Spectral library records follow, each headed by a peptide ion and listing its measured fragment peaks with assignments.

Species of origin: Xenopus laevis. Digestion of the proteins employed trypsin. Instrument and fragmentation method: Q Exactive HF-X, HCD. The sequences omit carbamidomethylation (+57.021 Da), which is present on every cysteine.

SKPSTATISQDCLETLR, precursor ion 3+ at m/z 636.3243
101.071	58	immonium Q
105.066	10	?
110.071	16	?
120.081	23	?
121.065	14	?
129.066	13	?
129.102	88	?
133.043	28	immonium C(cam)
133.061	10	?
136.075	30	?
147.112	12	?
155.081	10	?
173.128	11	?
175.119	42	y1+
187.144	10	?
197.128	39	?
199.107	11	b2-NH3+
201.123	19	?
207.113	13	?
213.489	17	?
213.502	21	?
215.139	27	?
216.098	15	?
216.134	26	b2+
225.124	28	?
242.150	10	?
243.134	13	?
268.128	13	?
288.203	16	y2+
296.089	10	?
301.631	19	?
322.187	14	?
353.181	62	?
357.176	11	internal PSTA
370.208	16	?
389.250	29	y3+
422.202	33	?
440.213	13	?
458.225	11	internal PSTAT
508.745	10	y8-H2O++
513.211	13	?
515.236	21	?
515.731	27	?
518.293	50	y4+
537.252	18	?
589.284	15	?
597.255	19	?
627.788	15	?
631.377	45	y5+
646.305	100	?
655.342	24	b7-H2O+
673.349	29	b7+
759.387	35	?
762.375	17	?
786.434	13	b8+
791.405	45	y6+
906.434	64	y7+
916.399	14	?
919.419	58	?
960.478	18	?
1017.469	16	y8-NH3+
1030.537	17	?
1034.490	23	y8+
1121.522	36	y9+
Assignment confidence: confident, 99%

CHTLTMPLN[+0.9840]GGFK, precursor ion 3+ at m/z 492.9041
102.055	15	?
104.053	20	immonium M
110.072	29	immonium H
120.081	35	immonium F
129.102	31	y1-H2O+
130.086	5	y1-NH3+
131.082	5	?
133.043	14	a1+
136.076	16	?
147.113	14	y1+
157.134	9	?
158.092	6	?
159.076	6	?
174.160	4	?
175.119	26	?
183.149	9	?
185.129	6	?
198.088	4	?
199.181	6	?
201.123	4	?
207.113	5	?
209.139	5	?
213.514	16	?
215.114	10	?
227.175	4	?
229.658	7	?
232.141	46	?
237.135	8	?
283.145	3	?
289.133	5	?
290.117	4	?
294.181	5	y2+
298.097	10	b2+
301.130	8	?
301.651	4	?
307.144	39	b5++
328.198	6	?
345.225	100	?
347.102	7	?
349.151	5	?
367.198	9	y7++
399.145	6	b3+
408.224	9	y4+
448.198	36	?
458.309	61	?
487.721	4	?
495.219	4	?
523.252	23	y5+
529.346	29	?
547.267	15	?
577.255	4	?
595.267	15	b5-H2O+
613.278	7	b5+
616.380	10	?
636.336	8	y6+
673.402	8	?
676.310	13	?
733.388	17	y7+
805.354	6	?
862.373	9	?
931.394	12	?
949.409	7	?
1002.433	11	?
1020.450	6	?
Assignment confidence: confident, 99%

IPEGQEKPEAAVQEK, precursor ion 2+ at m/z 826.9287
101.071	8	immonium Q
125.086	7	?
126.054	6	?
127.786	7	?
129.102	23	y1-H2O+
130.086	9	y1-NH3+
139.097	6	?
147.112	21	y1+
173.356	7	?
183.149	11	a2+
197.366	7	?
211.144	25	b2+
227.102	11	internal PE
258.109	11	internal QE
258.145	28	y2-H2O+
276.155	27	y2+
283.134	7	?
298.139	10	internal PEA
301.629	25	?
301.650	19	?
340.187	10	b3+
386.200	16	y3-H2O+
387.186	24	y3-NH3+
390.029	6	?
404.213	22	y3+
412.182	20	internal PEGQ
414.238	7	?
438.271	8	?
503.282	22	y4+
525.267	12	b5+
527.985	8	?
541.222	11	internal PEGQE
598.979	7	?
645.354	8	y6+
654.306	24	b6+
657.337	19	y12++
669.318	26	internal PEGQEK
747.398	23	?
761.383	9	y14-H2O++
761.877	15	y14-NH3++
770.385	100	y14++
782.399	16	b7+
783.404	18	?
800.374	10	?
810.358	15	?
817.915	11	precursor-H2O++
871.449	67	y8+
999.545	16	y9+
1036.166	8	?
1093.953	7	?
1128.587	11	y10+
1136.544	11	?
1151.565	9	?
1249.641	11	b12+
1444.694	10	?
Assignment confidence: confident, 99%

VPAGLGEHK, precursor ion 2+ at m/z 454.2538
101.071	7	?
110.072	32	immonium H
120.081	100	?
128.107	8	?
129.102	80	y1-H2O+
130.065	16	?
130.086	16	y1-NH3+
136.076	32	?
141.102	40	?
147.113	32	y1+
156.077	11	?
169.097	30	?
169.134	20	a2+
175.119	34	?
183.113	10	?
197.129	22	b2+
200.139	12	?
213.087	12	?
213.692	22	?
213.705	14	?
219.149	38	?
226.118	10	internal PAG
228.134	9	internal GLG
241.658	9	?
244.166	8	?
247.143	8	?
260.655	12	?
266.160	10	y2-H2O+
281.975	8	?
284.172	32	y2+
287.150	10	?
296.124	21	?
301.630	17	?
314.135	12	?
324.129	8	internal GEH
339.201	7	internal PAGL
385.255	25	?
390.034	25	?
395.713	19	y8-H2O++
404.720	98	y8++
408.045	8	?
470.237	18	y4+
475.241	45	?
482.308	64	?
494.235	10	?
495.256	9	?
520.300	9	?
525.267	10	internal PAGLGE
548.297	11	?
565.273	9	?
583.325	8	y5+
588.325	15	?
595.392	12	?
622.331	9	y6-H2O+
640.341	59	y6+
644.233	12	?
660.419	33	?
661.260	15	?
662.323	8	?
693.368	13	y7-H2O+
696.439	14	?
711.378	86	y7+
774.342	7	?
808.430	23	y8+
Assignment confidence: confident, 99%

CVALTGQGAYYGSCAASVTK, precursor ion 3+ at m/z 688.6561
101.071	4	immonium Q
103.123	8	?
120.081	12	?
129.102	100	y1-H2O+
130.086	6	y1-NH3+
133.043	5	a1+
136.075	84	immonium Y
141.102	3	?
147.112	10	y1+
156.149	13	?
173.128	6	?
174.160	58	?
186.087	3	?
187.144	8	?
197.128	12	?
201.123	5	?
215.138	17	?
219.149	6	?
232.111	13	a2+
247.107	3	?
247.143	3	?
248.160	6	y2+
260.105	6	b2+
292.646	4	?
296.197	15	?
299.138	5	?
301.638	14	?
327.215	8	?
331.142	9	b3+
365.680	3	?
394.191	11	?
434.260	8	y4+
460.231	3	?
478.243	5	?
502.298	4	?
505.295	6	y5+
506.235	7	?
522.243	3	y10++
524.247	13	?
532.752	4	?
542.261	9	?
545.275	4	b5+
576.332	6	y6+
599.313	4	?
607.248	3	?
617.327	34	?
670.359	3	?
671.334	8	?
711.365	3	?
731.363	7	?
736.364	4	y7+
754.878	4	?
770.354	3	b8-NH3+
787.371	5	b8+
802.406	8	?
823.394	8	y8+
858.407	5	b9+
880.418	26	y9+
900.396	3	?
917.431	24	?
1043.478	12	y10+
1064.499	29	?
1163.566	10	?
1206.541	6	y11+
Assignment confidence: confident, 99%